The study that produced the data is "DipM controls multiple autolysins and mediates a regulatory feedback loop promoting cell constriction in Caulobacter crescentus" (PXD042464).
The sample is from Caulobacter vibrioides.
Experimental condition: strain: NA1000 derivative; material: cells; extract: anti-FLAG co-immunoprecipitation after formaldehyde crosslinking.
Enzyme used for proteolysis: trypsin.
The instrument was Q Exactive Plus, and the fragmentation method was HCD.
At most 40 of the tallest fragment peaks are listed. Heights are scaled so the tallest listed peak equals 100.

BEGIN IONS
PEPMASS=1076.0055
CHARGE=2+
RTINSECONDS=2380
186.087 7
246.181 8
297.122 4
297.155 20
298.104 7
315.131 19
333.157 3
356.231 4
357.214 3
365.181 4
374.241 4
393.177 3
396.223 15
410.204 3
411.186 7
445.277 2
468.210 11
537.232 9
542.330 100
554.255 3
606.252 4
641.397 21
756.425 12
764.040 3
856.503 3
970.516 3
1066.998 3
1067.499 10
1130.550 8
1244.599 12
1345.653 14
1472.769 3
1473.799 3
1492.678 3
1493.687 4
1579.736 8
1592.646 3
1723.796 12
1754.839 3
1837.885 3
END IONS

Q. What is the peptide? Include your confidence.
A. QGELGSSFTNC(+57.02)DVDVPAQVK - 99%

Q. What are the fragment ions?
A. b2 = 186.087, y2 = 246.181, b3-18 = 297.122, int. PAQ = 297.155, b3-17 = 298.104, b3 = 315.131, y3-18 = 356.231, y3-17 = 357.214, y3 = 374.241, int. VPAQ = 396.223, b4-18 = 410.204, b4-17 = 411.186, y4 = 445.277, b5-17 = 468.210, y5 = 542.330, b6-18 = 554.255, y6 = 641.397, y7 = 756.425, y9 = 970.516, prec-18^2 = 1066.998, prec-17^2 = 1067.499, y10 = 1130.550, y11 = 1244.599, y12 = 1345.653, y14 = 1579.736, b15-17 = 1592.646, y16 = 1723.796

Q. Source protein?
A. Peptidyl-prolyl cis-trans isomerase (CCNA_01653, A0A0H3C9Y1), residues 258 to 277.